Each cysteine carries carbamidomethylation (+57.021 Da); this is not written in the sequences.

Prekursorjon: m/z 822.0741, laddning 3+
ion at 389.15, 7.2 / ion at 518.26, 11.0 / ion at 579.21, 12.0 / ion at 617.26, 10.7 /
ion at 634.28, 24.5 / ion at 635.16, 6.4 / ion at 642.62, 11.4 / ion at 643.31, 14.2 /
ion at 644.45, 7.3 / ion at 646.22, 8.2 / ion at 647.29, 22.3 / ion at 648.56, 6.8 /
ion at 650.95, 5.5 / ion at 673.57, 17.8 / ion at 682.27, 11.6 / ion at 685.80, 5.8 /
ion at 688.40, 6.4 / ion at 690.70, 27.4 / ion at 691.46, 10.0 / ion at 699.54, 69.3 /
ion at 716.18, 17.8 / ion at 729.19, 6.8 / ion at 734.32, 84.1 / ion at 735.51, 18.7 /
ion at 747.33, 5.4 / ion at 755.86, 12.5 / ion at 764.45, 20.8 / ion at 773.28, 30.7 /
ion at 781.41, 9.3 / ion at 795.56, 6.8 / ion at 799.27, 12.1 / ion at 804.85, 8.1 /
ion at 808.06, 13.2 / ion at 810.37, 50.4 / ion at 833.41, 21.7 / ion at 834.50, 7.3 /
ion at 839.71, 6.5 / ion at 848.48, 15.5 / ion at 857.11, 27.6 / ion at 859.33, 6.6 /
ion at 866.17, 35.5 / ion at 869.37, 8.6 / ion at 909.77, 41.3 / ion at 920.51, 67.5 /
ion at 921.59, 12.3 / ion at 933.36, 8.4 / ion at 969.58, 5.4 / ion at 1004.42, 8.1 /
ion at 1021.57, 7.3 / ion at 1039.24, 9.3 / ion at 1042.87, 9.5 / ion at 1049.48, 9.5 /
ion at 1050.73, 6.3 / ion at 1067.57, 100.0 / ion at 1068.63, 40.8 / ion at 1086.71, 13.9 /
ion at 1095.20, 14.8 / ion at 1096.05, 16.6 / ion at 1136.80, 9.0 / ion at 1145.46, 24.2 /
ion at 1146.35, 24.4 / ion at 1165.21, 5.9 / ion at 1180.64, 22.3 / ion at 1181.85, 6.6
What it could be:
#1 SKQNAAEQNANQIFSVSEEITR	99%
Modifications: none | Formula: C102H166N32O39 | Calculated monoisotopic mass: 2463.1990 Da | Precursor neutral mass: 2463.200 Da
Explained peaks: 389.15 (y3 +ITR) | 518.26 (y4 +E) | 647.29 (y5 +E) | 734.32 (y6 +S) | 833.41 (y7 +V) | 920.51 (y8 +S) | 1067.57 (y9 +F) | 1180.64 (y10 +I) | 747.33 (y13++ +ANQ) | 804.85 (y14++ +N) | 1004.42 (y18++) | 729.19 (b7) | 579.21 (b11++) | 699.54 (b13++ +QI) | 773.28 (b14++ +F) | 866.17 (b16++ +SV) | 909.77 (b17++ +S) | 1095.20 (b20++ +EEI) | 1145.46 (b21++ +T) | 1049.48 (y9-H2O) | 795.56 (y14-H2O++) | 857.11 (b16-H2O++) | 735.51 (y6 isotope) | 834.50 (y7 isotope) | 921.59 (y8 isotope) | 1068.63 (y9 isotope)

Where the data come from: The study covers Mus musculus and Rattus norvegicus. Experimental condition: material: brain plasma membrane-enriched fraction; genotype: wild type; extract: solubilised in ComplexioLyte CL-47. Enzyme: trypsin. Fragment masses are of low resolution, good to about 0.5 m/z.